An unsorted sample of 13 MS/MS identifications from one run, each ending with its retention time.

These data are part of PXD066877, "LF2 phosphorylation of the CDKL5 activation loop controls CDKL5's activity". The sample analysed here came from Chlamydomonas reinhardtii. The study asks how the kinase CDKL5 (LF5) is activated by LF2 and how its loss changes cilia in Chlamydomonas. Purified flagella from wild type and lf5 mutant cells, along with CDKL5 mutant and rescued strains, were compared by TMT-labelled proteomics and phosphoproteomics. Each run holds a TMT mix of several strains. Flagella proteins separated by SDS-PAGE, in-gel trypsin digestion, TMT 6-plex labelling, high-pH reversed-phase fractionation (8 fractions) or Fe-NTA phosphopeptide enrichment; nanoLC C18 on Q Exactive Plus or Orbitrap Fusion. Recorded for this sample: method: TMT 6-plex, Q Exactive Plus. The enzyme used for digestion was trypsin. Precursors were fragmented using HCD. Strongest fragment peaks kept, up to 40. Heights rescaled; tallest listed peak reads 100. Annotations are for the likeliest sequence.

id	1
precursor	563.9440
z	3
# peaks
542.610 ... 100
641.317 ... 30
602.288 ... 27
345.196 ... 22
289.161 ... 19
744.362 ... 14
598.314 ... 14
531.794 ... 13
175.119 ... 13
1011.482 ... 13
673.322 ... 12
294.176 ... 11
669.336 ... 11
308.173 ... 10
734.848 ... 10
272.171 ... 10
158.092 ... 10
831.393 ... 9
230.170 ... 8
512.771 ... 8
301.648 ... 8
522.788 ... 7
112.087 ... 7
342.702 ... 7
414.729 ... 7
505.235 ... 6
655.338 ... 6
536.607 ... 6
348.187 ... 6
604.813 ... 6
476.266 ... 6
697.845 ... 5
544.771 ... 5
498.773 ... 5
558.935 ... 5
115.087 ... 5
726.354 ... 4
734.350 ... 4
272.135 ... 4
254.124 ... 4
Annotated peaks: 175.119: y1; 289.161: y3; 505.235: y5; 602.288: y6; 301.648: y6²⁺; 673.322: y7; 744.362: y8; 831.393: y9; 345.196: b1; 308.173: b3²⁺; 544.771: b8²⁺; 158.092: y1-NH3; 272.135: y3-NH3; 726.354: y8-H2O; 1011.482: y11-CH4SO; 598.314: b3-NH3; 348.187: b4-NH3²⁺; 542.610: prec-CH4SO³⁺; 112.087: imm R-NH3; 230.170: intact tag
Hits:
1. [+229.1629]-DNRPM[+15.9949]SAAPSEGGR, probability 0.99
tR = 93.7 min

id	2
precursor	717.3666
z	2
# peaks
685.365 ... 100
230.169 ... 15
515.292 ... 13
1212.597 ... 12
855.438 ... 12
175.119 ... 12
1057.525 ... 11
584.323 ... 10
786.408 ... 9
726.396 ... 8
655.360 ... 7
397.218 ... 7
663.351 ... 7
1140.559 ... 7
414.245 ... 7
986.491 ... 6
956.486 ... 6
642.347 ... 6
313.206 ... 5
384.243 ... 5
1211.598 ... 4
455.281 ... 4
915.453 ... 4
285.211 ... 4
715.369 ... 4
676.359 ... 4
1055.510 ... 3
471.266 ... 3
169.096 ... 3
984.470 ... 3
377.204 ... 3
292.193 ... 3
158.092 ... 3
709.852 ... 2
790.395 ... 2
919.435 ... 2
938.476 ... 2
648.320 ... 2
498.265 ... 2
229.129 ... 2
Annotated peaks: 175.119: y1; 414.245: y4; 515.292: y5; 715.369: y7; 786.408: y8; 915.453: y9; 986.491: y10; 1057.525: y11; 377.204: b1; 648.320: b4; 790.395: b6; 919.435: b7; 158.092: y1-NH3; 229.129: y2-NH3; 397.218: y4-NH3; 498.265: y5-NH3; 384.243: b2-CH4SO; 455.281: b3-CH4SO; 584.323: b4-CH4SO; 655.360: b5-CH4SO; 726.396: b6-CH4SO; 855.438: b7-CH4SO; 956.486: b8-CH4SO; 685.365: prec-CH4SO²⁺; 230.169: intact tag
Hits:
1. [+229.1629]-M[+15.9949]AAEAAETPAAR, probability 0.99
tR = 128.9 min

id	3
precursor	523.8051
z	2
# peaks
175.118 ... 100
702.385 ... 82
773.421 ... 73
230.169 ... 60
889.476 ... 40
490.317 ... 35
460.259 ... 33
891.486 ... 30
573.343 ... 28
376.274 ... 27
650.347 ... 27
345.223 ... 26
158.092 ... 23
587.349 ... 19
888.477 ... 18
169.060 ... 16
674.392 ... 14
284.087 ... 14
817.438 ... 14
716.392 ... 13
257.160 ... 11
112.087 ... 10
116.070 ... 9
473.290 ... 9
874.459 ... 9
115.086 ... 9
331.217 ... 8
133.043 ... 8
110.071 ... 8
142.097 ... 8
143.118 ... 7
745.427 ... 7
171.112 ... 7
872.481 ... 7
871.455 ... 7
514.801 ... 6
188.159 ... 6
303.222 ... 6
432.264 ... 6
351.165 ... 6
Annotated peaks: 175.118: y1; 345.223: y3; 587.349: y5; 716.392: y6; 331.217: b1; 460.259: b2; 573.343: b3; 702.385: b4; 773.421: b5; 158.092: y1-NH3; 257.160: y2-NH3; 303.222: a1; 432.264: a2; 674.392: a4; 745.427: a5; 514.801: prec-H2O²⁺; 143.118: int(AV-CO); 171.112: int(AV); 112.087: imm R-NH3; 230.169: intact tag
Hits:
1. [+229.1629]-TELEAVR, probability 0.99
tR = 172.3 min

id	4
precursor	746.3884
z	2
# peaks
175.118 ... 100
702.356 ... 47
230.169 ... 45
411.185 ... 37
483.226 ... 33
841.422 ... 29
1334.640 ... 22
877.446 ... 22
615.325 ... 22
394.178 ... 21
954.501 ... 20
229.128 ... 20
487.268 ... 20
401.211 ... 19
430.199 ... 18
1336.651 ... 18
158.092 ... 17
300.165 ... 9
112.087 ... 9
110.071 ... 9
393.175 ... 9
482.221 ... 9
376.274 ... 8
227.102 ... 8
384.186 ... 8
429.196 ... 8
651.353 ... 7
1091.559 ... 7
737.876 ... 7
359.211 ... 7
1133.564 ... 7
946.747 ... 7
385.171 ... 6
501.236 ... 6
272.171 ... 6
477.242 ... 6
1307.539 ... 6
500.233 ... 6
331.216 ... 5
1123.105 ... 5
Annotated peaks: 175.118: y1; 401.211: y3; 651.353: y5; 877.446: y7; 1133.564: y9; 359.211: b1; 487.268: b2; 615.325: b3; 841.422: b5; 954.501: b6; 1091.559: b7; 158.092: y1-NH3; 384.186: y3-NH3; 331.216: a1; 737.876: prec-NH3²⁺; 227.102: int(PE); 477.242: int(PELH); 110.071: imm H; 112.087: imm R-NH3; 230.169: intact tag
Hits:
1. [+229.1629]-EQQPELHPER, probability 0.99
tR = 129.6 min

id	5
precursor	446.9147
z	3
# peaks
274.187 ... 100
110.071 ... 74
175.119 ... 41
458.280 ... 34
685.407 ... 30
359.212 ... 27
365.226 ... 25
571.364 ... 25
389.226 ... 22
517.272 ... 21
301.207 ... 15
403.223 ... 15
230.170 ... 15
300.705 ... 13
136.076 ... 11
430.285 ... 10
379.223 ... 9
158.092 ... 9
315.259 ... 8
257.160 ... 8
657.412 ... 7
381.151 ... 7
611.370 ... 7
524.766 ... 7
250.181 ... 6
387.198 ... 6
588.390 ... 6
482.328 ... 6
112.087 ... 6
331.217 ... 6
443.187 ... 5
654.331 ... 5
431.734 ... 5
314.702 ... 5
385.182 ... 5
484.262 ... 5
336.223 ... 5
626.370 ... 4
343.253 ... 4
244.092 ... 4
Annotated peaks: 175.119: y1; 274.187: y2; 517.272: y5; 654.331: y6; 359.212: b1; 458.280: b2; 571.364: b3; 685.407: b4; 158.092: y1-NH3; 257.160: y2-NH3; 403.223: b5-NH3²⁺; 431.734: b6-NH3²⁺; 524.766: b8-NH3²⁺; 331.217: a1; 430.285: a2; 657.412: a4; 244.092: int(GAD); 381.151: int(HGAD); 110.071: imm H; 112.087: imm R-NH3; 230.170: intact tag
Hits:
1. [+229.1629]-EVLNHGADVR, probability 0.99
tR = 142.7 min

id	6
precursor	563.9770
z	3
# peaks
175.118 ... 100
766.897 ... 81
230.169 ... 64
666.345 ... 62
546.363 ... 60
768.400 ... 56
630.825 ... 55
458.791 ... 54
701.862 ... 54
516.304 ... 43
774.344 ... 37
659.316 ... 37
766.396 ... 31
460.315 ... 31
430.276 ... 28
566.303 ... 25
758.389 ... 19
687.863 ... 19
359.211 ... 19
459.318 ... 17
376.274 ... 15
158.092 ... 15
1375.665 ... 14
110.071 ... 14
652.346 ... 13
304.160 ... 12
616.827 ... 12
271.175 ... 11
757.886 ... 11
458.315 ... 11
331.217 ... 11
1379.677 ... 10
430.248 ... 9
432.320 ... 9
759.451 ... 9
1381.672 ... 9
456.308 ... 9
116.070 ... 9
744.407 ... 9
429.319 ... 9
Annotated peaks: 175.118: y1; 430.276: y4; 458.791: y6²⁺; 516.304: y7²⁺; 359.211: b1; 430.248: b2; 659.316: b4; 774.344: b5; 566.303: b6²⁺; 630.825: b7²⁺; 666.345: b8²⁺; 701.862: b9²⁺; 158.092: y1-NH3; 271.175: y2-NH3; 331.217: a1; 230.169: intact tag
Hits:
1. [+229.1629]-EANDDK[+229.1629]EAAIR, probability 0.99
tR = 153.1 min

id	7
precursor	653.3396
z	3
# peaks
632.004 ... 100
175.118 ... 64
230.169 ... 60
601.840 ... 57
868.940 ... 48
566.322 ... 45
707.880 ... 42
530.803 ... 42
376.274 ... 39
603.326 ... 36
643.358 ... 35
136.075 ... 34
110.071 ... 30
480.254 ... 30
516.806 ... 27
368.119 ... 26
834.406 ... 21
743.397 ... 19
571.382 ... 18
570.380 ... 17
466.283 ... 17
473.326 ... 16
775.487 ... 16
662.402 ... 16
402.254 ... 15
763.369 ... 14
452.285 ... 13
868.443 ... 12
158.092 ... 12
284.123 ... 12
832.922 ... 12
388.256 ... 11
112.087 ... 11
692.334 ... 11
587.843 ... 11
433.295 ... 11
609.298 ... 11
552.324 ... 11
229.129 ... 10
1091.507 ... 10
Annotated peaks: 175.118: y1; 480.254: y4; 609.298: y5; 402.254: b3²⁺; 466.283: b4²⁺; 530.803: b5²⁺; 566.322: b6²⁺; 601.840: b7²⁺; 158.092: y1-NH3; 229.129: y2-NH3; 692.334: y6-CH4SO; 763.369: y7-CH4SO; 834.406: y8-CH4SO; 1091.507: y10-CH4SO; 632.004: prec-CH4SO³⁺; 112.087: imm R-NH3; 136.075: imm Y; 230.169: intact tag
Hits:
1. [+229.1629]-SK[+229.1629]EQEAAM[+15.9949]EAYAR, probability 0.99
tR = 181.8 min

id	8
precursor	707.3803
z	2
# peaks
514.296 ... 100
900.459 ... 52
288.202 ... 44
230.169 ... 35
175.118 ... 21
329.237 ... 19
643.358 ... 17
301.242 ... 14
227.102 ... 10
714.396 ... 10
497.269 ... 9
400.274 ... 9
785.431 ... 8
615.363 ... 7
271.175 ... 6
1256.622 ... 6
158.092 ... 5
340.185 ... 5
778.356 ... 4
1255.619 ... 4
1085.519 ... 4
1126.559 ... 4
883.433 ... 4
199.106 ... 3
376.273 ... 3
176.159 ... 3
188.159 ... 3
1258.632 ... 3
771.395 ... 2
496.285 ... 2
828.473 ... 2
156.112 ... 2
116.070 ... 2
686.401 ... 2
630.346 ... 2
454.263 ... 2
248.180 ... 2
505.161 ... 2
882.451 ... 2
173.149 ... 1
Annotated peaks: 175.118: y1; 288.202: y2; 514.296: y4; 771.395: y7; 1085.519: y10; 329.237: b1; 400.274: b2; 643.358: b4; 714.396: b5; 785.431: b6; 900.459: b7; 1126.559: b9; 158.092: y1-NH3; 271.175: y2-NH3; 496.285: y4-H2O; 497.269: y4-NH3; 882.451: b7-H2O; 883.433: b7-NH3; 301.242: a1; 615.363: a4; 686.401: a5; 199.106: int(PE-CO); 227.102: int(PE); 340.185: int(PEL); 230.169: intact tag
Hits:
1. [+229.1629]-VANEAADPELR, probability 0.99
tR = 187.1 min

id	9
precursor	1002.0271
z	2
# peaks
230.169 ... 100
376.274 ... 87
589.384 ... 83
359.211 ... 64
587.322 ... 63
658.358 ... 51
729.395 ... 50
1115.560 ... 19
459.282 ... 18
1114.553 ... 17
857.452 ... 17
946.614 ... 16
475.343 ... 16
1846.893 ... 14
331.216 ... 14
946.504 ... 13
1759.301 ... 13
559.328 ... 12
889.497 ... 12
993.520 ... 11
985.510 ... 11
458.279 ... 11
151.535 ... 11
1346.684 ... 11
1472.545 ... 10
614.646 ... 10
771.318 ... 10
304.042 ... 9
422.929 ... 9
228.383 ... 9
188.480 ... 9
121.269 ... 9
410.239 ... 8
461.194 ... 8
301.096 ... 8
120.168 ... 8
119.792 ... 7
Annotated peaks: 376.274: y1; 475.343: y2; 589.384: y3; 889.497: y6; 359.211: b1; 458.279: b2; 587.322: b3; 658.358: b4; 729.395: b5; 857.452: b6; 985.510: b7; 1114.553: b8; 331.216: a1; 559.328: a3; 230.169: intact tag; 1115.560: b8 13C
Hits:
1. [+229.1629]-EVEAAQQEANDNVK[+229.1629], probability 0.99
tR = 196.3 min

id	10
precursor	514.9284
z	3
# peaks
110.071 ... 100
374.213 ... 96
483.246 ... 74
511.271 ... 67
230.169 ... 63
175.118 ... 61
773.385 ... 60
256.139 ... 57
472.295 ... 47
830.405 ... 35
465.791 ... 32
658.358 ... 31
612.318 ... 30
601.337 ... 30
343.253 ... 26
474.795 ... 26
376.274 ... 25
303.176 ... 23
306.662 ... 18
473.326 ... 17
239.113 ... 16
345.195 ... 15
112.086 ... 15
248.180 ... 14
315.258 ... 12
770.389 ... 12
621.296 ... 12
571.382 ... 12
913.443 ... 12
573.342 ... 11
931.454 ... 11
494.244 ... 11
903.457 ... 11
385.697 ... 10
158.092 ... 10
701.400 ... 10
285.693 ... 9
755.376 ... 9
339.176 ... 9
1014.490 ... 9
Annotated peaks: 175.118: y1; 303.176: y2; 374.213: y3; 511.271: y4; 256.139: y4²⁺; 612.318: y5; 306.662: y5²⁺; 770.389: y7; 385.697: y7²⁺; 343.253: b1; 472.295: b2; 601.337: b3; 658.358: b4; 773.385: b5; 830.405: b6; 931.454: b7; 158.092: y1-NH3; 494.244: y4-NH3; 755.376: b5-H2O; 913.443: b7-H2O; 1014.490: b8-H2O; 315.258: a1; 573.342: a3; 903.457: a7; 239.113: int(TH); 110.071: imm H; 112.086: imm R-NH3; 230.169: intact tag
Hits:
1. [+229.1629]-LEEGDGTTHAQR, probability 0.99
tR = 115.8 min

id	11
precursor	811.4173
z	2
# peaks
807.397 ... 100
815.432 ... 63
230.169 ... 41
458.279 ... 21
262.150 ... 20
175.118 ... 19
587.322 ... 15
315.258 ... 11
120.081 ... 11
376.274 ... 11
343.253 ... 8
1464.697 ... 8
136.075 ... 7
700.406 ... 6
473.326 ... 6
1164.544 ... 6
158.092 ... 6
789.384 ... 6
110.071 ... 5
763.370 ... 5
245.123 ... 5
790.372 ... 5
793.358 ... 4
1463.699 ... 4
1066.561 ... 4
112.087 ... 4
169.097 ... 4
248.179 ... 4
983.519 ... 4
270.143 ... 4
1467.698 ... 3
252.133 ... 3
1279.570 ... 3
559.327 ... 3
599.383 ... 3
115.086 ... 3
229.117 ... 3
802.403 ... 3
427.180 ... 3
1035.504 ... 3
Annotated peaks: 175.118: y1; 262.150: y2; 807.397: y7; 1035.504: y9; 1164.544: y10; 1279.570: y11; 343.253: b1; 458.279: b2; 587.322: b3; 700.406: b4; 815.432: b5; 983.519: b7; 158.092: y1-NH3; 245.123: y2-NH3; 789.384: y7-H2O; 790.372: y7-NH3; 1066.561: b8-H2O; 315.258: a1; 559.327: a3; 802.403: prec-H2O²⁺; 169.097: int(PA); 229.117: int(LD); 252.133: int(PAT-H2O); 270.143: int(PAT); 112.087: imm R-NH3; 120.081: imm F; 230.169: intact tag
Hits:
1. [+229.1629]-IDELDPATFESR, probability 0.99
tR = 232.5 min

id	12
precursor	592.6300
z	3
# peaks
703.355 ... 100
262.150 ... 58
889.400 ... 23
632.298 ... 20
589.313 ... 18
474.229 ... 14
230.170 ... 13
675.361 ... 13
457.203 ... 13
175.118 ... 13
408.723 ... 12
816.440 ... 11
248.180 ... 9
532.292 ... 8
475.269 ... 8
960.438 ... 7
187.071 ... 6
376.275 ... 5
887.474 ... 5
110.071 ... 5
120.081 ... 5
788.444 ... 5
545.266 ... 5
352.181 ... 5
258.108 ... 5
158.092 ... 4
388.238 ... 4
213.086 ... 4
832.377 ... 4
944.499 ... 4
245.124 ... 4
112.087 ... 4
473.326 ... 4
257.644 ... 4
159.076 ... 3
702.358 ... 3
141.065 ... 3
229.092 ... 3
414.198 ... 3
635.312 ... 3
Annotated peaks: 175.118: y1; 262.150: y2; 474.229: y4; 545.266: y5; 632.298: y6; 832.377: y8; 889.400: y9; 960.438: y10; 388.238: b2; 475.269: b3; 532.292: b4; 589.313: b5; 703.355: b6; 816.440: b7; 887.474: b8; 944.499: b9; 158.092: y1-NH3; 245.124: y2-NH3; 457.203: y4-NH3; 675.361: a6; 788.444: a7; 141.065: int(AS-H2O); 159.076: int(AS); 187.071: int(GE); 213.086: int(PD); 229.092: int(GGN); 258.108: int(AGE); 112.087: imm R-NH3; 230.170: intact tag
Hits:
1. [+229.1629]-SASGGNLAGEASAPDSR, probability 0.99
tR = 160.5 min

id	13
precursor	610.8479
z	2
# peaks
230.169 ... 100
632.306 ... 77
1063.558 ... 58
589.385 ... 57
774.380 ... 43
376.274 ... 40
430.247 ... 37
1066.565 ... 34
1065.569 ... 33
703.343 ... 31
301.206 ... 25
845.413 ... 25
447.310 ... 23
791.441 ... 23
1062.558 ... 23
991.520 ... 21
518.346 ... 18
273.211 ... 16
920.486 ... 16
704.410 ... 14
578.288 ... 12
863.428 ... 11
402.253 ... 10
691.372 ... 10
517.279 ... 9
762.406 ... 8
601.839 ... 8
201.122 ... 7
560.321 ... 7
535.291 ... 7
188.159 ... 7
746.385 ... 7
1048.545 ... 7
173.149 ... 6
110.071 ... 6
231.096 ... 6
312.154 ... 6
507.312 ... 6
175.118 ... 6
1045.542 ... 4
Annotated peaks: 376.274: y1; 447.310: y2; 518.346: y3; 589.385: y4; 704.410: y5; 791.441: y6; 920.486: y7; 301.206: b1; 430.247: b2; 517.279: b3; 632.306: b4; 703.343: b5; 774.380: b6; 845.413: b7; 273.211: a1; 402.253: a2; 746.385: a6; 601.839: prec-H2O²⁺; 230.169: intact tag
Hits:
1. [+229.1629]-AESDAAAK[+229.1629], probability 0.99
tR = 126.3 min